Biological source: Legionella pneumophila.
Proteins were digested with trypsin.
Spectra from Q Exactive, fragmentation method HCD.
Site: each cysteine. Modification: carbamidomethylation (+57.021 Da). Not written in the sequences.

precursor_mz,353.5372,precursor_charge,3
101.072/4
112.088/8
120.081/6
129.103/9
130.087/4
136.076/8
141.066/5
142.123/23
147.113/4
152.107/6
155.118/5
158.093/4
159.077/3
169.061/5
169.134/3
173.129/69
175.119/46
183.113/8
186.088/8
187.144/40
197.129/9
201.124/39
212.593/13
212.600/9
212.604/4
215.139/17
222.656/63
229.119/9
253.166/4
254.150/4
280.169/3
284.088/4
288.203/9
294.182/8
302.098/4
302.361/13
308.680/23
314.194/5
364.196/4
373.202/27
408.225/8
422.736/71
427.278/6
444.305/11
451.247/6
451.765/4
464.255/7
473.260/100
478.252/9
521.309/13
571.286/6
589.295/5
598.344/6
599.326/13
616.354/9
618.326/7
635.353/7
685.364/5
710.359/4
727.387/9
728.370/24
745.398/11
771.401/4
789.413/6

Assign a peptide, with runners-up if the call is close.
ITVEGDLRR
Probability: 0.99

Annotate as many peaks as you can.
112.088 -> imm R-NH3; 158.093 -> y1-NH3; 173.129 -> internal TV-CO; 175.119 -> y1; 183.113 -> internal TV-H2O; 187.144 -> a2; 197.129 -> b2-H2O; 201.124 -> internal TV; 215.139 -> b2; 222.656 -> y3++; 229.119 -> internal VE; 280.169 -> y4++; 284.088 -> internal EGD-H2O; 302.098 -> internal EGD; 308.680 -> y5++; 314.194 -> y2-NH3; 364.196 -> y6-H2O++; 373.202 -> y6++; 422.736 -> y7++; 427.278 -> y3-NH3; 444.305 -> y3; 464.255 -> y8-H2O++; 473.260 -> y8++; 598.344 -> y5-H2O; 599.326 -> y5-NH3; 616.354 -> y5; 727.387 -> y6-H2O; 745.398 -> y6

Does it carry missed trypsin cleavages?
1; cleavage was missed after R8.

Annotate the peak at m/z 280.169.
The identity of the m/z 280.169 peak is y4++: the last 4 residues (DLRR), charge 2+.

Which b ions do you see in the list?
b2.

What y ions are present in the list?
y1, y3, y4, y5, y6, y7 and y8.